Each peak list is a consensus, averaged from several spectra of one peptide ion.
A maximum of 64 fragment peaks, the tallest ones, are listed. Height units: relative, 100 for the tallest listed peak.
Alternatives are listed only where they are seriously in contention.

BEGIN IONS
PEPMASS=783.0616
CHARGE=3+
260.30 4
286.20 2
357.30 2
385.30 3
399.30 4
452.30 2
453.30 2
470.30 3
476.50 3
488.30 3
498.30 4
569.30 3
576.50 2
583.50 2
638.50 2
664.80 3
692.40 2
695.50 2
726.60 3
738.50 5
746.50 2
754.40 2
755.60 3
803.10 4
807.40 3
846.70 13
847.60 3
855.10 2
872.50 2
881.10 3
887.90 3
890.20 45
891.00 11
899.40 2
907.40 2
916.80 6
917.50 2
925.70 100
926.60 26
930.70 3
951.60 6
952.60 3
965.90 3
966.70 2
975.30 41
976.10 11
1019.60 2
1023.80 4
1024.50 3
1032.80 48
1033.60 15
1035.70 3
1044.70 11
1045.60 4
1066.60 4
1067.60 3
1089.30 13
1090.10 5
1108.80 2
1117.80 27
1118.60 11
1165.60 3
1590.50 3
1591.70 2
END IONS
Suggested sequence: IGLDVASSEFYVDGKYDLDIK
Reliability: confident, 99%
Competing matches: none
Mods: none | Formula: C107H163N23O36 | Monoisotopic mass: 2346.1631 Da | Matched intensity: 68% | Backbone bonds with an ion: 15 of 20 | Source protein: Enolase 1-1 (eno101, P40370) | Protein positions: 243-263 | Protein's organism: Schizosaccharomyces pombe | Stretches of unproven order: G14-D17, L18-D19, I20-K21
Interpreted peaks: 260.30 (y2), 357.30 (y3-H2O), 399.30 (b4), 476.50 (y8^2+), 488.30 (y4), 498.30 (b5), 569.30 (b6), 638.50 (b7-H2O), 738.50 (y12^2+), 803.10 (y13^2+), 846.70 (y14^2+), 872.50 (b9), 890.20 (y15^2+), 925.70 (y16^2+), 930.70 (b17^2+), 951.60 (y8), 952.60 (y8 M+1), 975.30 (y17^2+), 1019.60 (b10), 1032.80 (y18^2+), 1044.70 (b19^2+), 1066.60 (y9), 1067.60 (y9 M+1), 1089.30 (y19^2+), 1117.80 (y20^2+), 1165.60 (y10)

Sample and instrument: Organism of origin: Schizosaccharomyces pombe. Fragmentation technique: CID. Expect fragment mass errors of up to 0.5 m/z.